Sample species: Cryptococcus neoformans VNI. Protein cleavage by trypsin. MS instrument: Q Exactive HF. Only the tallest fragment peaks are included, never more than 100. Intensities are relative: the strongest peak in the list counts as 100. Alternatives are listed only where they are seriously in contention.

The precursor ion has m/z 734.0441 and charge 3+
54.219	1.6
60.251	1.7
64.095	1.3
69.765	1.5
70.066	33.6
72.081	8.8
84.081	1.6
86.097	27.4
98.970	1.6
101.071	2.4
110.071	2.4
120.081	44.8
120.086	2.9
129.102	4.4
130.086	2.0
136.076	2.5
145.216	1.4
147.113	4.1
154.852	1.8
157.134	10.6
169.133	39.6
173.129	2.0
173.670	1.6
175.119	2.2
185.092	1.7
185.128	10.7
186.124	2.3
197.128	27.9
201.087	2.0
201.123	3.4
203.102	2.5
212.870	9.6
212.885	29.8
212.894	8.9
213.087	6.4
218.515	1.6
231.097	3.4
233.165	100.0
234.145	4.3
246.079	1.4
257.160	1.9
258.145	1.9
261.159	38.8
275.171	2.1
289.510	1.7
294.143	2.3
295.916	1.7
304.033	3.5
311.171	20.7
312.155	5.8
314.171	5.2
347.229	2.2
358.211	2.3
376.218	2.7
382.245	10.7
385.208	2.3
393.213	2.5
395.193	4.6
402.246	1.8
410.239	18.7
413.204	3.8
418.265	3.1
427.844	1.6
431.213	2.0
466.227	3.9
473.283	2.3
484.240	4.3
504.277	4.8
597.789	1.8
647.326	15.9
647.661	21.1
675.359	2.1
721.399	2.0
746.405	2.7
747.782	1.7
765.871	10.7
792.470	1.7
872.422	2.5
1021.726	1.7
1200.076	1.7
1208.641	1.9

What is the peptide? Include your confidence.
FLPVNVPYHSHYLEGATQK
Probability: 99%

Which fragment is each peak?
70.066 → Imm-P
72.081 → Imm-V
84.081 → Imm-K-NH3
86.097 → Imm-L/I
101.071 → Imm-Q
110.071 → Imm-H
120.081 → Imm-F
129.102 → y1-H2O
130.086 → y1-NH3
136.076 → Imm-Y
147.113 → y1
169.133 → PV-CO internal
197.128 → PV internal
233.165 → a2
257.160 → y2-H2O
258.145 → y2-NH3
261.159 → b2
275.171 → y2
311.171 → PVN internal
358.211 → b3
376.218 → y3
410.239 → PVNV internal
504.277 → y5
647.326 → y17³⁺
647.661 → y17³⁺ isotope
746.405 → y7
765.871 → y13²⁺
872.422 → y15²⁺